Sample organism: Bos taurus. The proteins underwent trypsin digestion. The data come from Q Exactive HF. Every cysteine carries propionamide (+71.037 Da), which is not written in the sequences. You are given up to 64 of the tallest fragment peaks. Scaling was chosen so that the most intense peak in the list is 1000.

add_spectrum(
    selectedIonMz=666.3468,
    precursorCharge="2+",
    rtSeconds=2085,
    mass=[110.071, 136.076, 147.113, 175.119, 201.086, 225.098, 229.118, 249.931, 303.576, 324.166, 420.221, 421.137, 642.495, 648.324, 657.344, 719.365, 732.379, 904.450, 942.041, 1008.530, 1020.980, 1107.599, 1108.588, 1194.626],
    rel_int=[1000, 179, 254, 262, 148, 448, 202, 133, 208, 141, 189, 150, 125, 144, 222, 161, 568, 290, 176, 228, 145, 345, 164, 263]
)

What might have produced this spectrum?
  HSVYIPQQGFR [99%]

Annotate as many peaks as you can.
immonium H = 110.071, y6 = 732.379, b2 = 225.098, y9 = 1107.599, y10 = 1194.626, y1 = 175.119, y8 = 1008.530, parent-H2O^2 = 657.344, immonium Y = 136.076, b3 = 324.166

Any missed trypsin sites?
Count: 0.

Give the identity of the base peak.
That peak, m/z 110.071, is immonium H: the immonium ion of histidine.